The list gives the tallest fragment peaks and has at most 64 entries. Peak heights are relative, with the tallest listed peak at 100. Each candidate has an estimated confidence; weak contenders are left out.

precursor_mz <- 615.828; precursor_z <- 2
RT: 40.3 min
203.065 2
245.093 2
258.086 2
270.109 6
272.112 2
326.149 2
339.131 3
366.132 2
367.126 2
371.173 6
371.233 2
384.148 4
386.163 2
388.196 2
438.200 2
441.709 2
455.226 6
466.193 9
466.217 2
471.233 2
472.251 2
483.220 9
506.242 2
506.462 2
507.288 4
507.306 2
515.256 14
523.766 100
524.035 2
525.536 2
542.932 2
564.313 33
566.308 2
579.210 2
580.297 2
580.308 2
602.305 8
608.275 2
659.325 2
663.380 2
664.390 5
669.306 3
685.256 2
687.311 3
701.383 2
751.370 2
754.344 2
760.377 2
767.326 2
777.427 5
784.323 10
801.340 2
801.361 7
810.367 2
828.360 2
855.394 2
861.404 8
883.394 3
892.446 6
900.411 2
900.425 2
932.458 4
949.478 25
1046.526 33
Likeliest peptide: ALPGDNVGFNVK (prob. 99%)
Formula: C55H87N15O17
Bonds covered: 8 of 11
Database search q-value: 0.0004
Neutral mass: 1229.641 Da
Specificity: one end was not made by the enzyme
Order not shown by the fragments: F9-K12
Explained peaks:
m/z 507.288: y4+
m/z 564.313: y5+
m/z 663.380: y6+
m/z 777.427: y7+
m/z 892.446: y8+
m/z 949.478: y9+
m/z 1046.526: y10+
m/z 523.766: y10++
m/z 580.308: y11++
m/z 932.458: y9-NH3+
m/z 515.256: y10-NH3++
m/z 270.109: int PGD
m/z 384.148: int PGDN
m/z 483.220: int PGDNV

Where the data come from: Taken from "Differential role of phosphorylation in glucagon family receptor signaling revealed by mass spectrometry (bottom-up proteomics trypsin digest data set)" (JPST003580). Organism: Homo sapiens. Recorded for this sample: strain: FreeStyle 293-F; material: cells; treatment: glucagon (1-29); dose: 1 µM; time: 10 min. The digesting enzyme was trypsin.